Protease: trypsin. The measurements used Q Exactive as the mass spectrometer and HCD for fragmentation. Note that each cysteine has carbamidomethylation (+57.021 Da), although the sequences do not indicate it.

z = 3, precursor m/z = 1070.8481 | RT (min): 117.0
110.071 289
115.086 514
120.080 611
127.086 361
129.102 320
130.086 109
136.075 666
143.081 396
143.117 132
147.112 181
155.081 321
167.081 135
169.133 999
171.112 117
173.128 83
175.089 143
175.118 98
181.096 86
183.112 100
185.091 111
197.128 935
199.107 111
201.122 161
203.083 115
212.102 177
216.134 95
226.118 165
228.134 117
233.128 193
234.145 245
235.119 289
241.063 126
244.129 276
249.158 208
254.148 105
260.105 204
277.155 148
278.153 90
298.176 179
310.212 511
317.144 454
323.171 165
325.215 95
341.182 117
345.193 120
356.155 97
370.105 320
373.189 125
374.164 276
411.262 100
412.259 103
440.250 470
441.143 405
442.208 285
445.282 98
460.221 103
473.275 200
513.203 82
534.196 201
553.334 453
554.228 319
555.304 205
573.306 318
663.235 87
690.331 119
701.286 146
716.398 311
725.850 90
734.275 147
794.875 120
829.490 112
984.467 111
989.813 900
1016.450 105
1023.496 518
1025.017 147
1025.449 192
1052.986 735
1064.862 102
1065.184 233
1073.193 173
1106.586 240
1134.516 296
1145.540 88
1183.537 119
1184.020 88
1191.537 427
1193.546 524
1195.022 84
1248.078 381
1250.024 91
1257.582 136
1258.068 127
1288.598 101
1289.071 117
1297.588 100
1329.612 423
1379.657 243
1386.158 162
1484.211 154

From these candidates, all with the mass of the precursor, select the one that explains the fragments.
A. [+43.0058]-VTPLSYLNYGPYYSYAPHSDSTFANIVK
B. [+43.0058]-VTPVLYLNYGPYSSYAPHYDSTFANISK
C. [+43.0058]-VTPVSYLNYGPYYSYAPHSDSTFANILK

The answer is B. Counting the matched b and y ions gives 6 for A, 20 for B and 7 for C.

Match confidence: 85%
Explained peaks:
y1 147.112
y2 234.145
y10 1145.540
y12 1379.657
y12^2 690.331
y13^2 725.850
y19^2 1052.986
y20^2 1134.516
y21^2 1191.537
y22^2 1248.078
y23^2 1329.612
y24^2 1386.158
y26^2 1484.211
y26^3 989.813
y27^3 1023.496
b1 143.081
b2 244.129
b3 341.182
b4 440.250
b5 553.334
b6 716.398
b9 1106.586
y1-H2O 129.102
y1-NH3 130.086
b2-H2O 226.118
b3-H2O 323.171
b22-H2O^2 1257.582
b22-NH3^2 1258.068
a1 115.086
a2 216.134
prec-NH3^3 1065.184
TPV internal 298.176
PVL internal 310.212
TPVL internal 411.262
PVLY internal 473.275
PHYDST internal 701.286
imm. H 110.071
imm. F 120.080
imm. Y 136.075